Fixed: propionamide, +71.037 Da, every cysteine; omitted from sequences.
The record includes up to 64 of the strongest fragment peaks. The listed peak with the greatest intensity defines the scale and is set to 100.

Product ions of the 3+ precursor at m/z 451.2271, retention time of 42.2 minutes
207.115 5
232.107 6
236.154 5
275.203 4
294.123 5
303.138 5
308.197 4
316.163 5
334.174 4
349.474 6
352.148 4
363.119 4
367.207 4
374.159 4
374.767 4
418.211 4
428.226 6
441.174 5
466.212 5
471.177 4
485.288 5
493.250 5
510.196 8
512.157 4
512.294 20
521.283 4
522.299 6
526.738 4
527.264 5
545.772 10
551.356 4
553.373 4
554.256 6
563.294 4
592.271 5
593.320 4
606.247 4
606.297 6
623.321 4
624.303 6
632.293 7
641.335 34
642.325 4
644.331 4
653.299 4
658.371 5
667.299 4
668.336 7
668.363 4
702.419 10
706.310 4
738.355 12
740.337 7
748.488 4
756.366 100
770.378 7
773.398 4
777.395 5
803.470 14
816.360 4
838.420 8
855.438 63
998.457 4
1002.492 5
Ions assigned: 512.294 is y4, 641.335 is y5 +E, 756.366 is y6 +D, 855.438 is y7 +V, 428.226 is y7^2+, 1002.492 is y8 +F, 623.321 is y5-18, 624.303 is y5-17, 738.355 is y6-18, 838.420 is y7-17, 493.250 is y8-17^2+, 334.174 is int VSF
Peptide: YVSFVDESHIR (very strong, 99%)
Modified residues: none; Chemical formula: C61H90N16O19; Theoretical neutral mass: 1350.6568 Da; Precursor error: +2.0 ppm; Explained intensity: 50%; Backbone bonds with an ion: 5 of 10; Protein: P2X purinoceptor 7 (P2RX7, Q99572); Taxon: Homo sapiens; Precursor neutral mass: 1350.659 Da; Residues whose order the peaks leave open: Y1-S3, S8-R11

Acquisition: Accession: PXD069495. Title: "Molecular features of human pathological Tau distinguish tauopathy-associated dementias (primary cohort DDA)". The origin of the sample is Homo sapiens. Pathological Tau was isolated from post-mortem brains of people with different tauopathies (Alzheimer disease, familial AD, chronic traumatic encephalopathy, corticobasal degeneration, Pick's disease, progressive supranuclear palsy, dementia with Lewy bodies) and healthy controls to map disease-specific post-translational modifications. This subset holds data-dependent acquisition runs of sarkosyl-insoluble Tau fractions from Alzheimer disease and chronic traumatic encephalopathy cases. The proteins underwent trypsin digestion. The measurements were made on timsTOF Pro.